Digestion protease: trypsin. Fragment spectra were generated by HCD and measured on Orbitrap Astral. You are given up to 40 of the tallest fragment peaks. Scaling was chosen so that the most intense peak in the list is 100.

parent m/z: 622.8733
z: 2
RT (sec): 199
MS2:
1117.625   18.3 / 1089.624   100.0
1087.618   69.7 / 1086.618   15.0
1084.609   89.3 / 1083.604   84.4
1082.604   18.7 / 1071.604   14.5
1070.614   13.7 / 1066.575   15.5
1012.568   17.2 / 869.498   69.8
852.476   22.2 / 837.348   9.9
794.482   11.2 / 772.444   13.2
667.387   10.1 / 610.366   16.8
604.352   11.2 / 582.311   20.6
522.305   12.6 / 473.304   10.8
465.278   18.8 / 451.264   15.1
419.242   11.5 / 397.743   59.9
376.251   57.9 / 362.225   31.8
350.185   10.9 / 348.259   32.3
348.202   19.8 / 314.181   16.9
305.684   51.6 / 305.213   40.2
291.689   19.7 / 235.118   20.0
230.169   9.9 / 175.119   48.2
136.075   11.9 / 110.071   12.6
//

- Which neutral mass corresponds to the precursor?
  Mass (neutral) 1243.732 Da, computed as (m/z − 1.00728) × 2.

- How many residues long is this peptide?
  Peptide length = 8 residues.

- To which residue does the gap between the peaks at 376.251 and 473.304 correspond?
  The two peaks differ by 97.053; this matches proline (P), residue mass 97.053.

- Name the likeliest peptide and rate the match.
  [+304.2071]-APHLAYLR
Estimated confidence: 0.99

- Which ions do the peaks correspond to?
  110.071 (immonium H) | 136.075 (immonium Y) | 175.119 (y(1)) | 305.213 (cleaved tag) | 348.202 (internal PHL) | 348.259 (a(1)) | 362.225 (b(4)^2+) | 376.251 (b(1)) | 397.743 (b(5)^2+) | 419.242 (internal PHLA) | 451.264 (y(3)) | 473.304 (b(2)) | 522.305 (y(4)) | 610.366 (b(3)) | 772.444 (y(6)) | 794.482 (b(5)) | 852.476 (y(7)-17) | 869.498 (y(7)) | 1070.614 (b(7))